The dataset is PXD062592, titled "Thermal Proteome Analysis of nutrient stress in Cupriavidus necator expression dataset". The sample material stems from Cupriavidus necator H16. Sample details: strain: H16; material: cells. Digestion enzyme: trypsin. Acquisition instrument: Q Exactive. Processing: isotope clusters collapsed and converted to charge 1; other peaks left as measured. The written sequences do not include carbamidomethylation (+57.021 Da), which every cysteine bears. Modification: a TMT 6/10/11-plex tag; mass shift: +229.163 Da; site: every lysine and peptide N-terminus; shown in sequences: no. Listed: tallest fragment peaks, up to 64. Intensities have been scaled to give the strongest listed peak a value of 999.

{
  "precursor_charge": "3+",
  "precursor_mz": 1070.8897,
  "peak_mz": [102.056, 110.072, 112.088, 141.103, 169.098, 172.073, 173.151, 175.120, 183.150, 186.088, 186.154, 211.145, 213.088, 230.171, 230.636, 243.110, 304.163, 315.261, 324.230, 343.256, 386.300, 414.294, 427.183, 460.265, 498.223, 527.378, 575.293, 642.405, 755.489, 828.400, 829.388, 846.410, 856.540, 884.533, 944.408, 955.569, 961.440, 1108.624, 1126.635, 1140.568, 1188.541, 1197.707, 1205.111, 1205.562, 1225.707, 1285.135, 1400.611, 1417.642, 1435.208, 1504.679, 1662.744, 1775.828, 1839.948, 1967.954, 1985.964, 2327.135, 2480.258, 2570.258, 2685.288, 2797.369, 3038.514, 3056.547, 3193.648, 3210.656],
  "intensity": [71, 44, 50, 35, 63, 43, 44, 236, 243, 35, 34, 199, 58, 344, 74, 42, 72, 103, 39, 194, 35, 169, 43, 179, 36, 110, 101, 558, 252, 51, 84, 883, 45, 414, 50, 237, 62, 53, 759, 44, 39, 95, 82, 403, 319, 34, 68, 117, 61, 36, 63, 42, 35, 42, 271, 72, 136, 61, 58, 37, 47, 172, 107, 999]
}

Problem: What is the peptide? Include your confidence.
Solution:
#1 LALDLEANGVPIIGTSPDMIDAAEDRER [0.99]

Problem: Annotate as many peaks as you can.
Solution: {"imm(E)": 102.056, "imm(R-17)": 112.088, "int(NG)": 172.073, "y1": 175.120, "int(PI-28)": 183.150, "int(AN)": 186.088, "int(PI)": 211.145, "int(PD)": 213.088, "tag ion": 230.171, "y3^2": 230.636, "int(ANG)": 243.110, "y2": 304.163, "a1": 315.261, "int(PII)": 324.230, "b1": 343.256, "a2": 386.300, "b2": 414.294, "y3": 460.265, "b3": 527.378, "y4": 575.293, "b4": 642.405, "b5": 755.489, "y7-18": 828.400, "y7-17": 829.388, "y7": 846.410, "a6": 856.540, "b6": 884.533, "y8-17": 944.408, "b7": 955.569, "y8": 961.440, "b9-18": 1108.624, "b9": 1126.635, "y10-17": 1188.541, "a10": 1197.707, "y10": 1205.562, "b10": 1225.707, "y24^2": 1285.135, "y12-17": 1400.611, "y12": 1417.642, "y13": 1504.679, "y15": 1662.744, "y16": 1775.828, "y18-18": 1967.954, "y18": 1985.964, "y22": 2327.135, "y26": 2797.369, "precursor": 3210.656}

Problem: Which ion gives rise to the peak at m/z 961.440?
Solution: Ion: y8. m/z: 961.440. Corresponds to the last 8 residues (DAAEDRER), charge 1+.

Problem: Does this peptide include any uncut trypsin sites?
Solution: 1 left uncut: after R26.